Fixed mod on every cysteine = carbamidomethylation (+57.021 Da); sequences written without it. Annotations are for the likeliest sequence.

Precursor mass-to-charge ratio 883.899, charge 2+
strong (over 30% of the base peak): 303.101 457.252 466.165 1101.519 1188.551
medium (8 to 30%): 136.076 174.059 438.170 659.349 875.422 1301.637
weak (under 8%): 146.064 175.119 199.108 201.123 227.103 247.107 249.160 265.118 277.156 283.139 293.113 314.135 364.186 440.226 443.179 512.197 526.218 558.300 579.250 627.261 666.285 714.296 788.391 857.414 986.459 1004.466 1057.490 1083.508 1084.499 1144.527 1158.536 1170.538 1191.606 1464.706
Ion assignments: 175.119 y1 +R, 457.252 y5, 558.300 y6 +T, 659.349 y7 +T, 788.391 y8 +E, 875.422 y9 +S, 1004.466 y10 +E, 1101.519 y11 +P, 1188.551 y12 +S, 1301.637 y13 +I, 1464.706 y14 +Y, 174.059 b1 +(+42.01)-M, 303.101 b2 +E, 466.165 b3 +Y, 579.250 b4 +I, 666.285 b5 +S, 440.226 y5-NH3, 857.414 y9-H2O, 986.459 y10-H2O, 1083.508 y11-H2O, 1084.499 y11-NH3, 1170.538 y12-H2O, 146.064 a1, 438.170 a3, 199.108 TP internal, 201.123 IS internal, 227.103 PE internal, 249.160 YI-CO internal, 265.118 EY-CO internal, 277.156 YI internal, 283.139 PGGA internal, 293.113 EY internal, 314.135 SPE internal, 364.186 YIS internal, 443.179 PESE internal, 136.076 imm. Y
Best candidate: (+42.01)-MEYISPESETTPGGAR (0.99)
Mods: acetylation on the N-terminus | Molecular formula: C74H115N19O29S | Calculated mass: 1765.7829 Da | Bond coverage: 12 of 15 | Protein: 60S ribosomal export protein NMD3 (LOC113500737, A0A7E5W9V3) | Position in protein: 1-16 | Order taken from the database: P12-A15

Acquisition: The study covers Spodoptera frugiperda and Trichoplusia ni. Sample conditions: strain: High Five; material: cells; extract: tryptic peptides, high pH reversed-phase prefractionated; method: MaxQuant Andromeda peak list, HCD FTMS. Cleaved with trypsin. Fragments with a clear isotope pattern were recalculated as singly charged ions.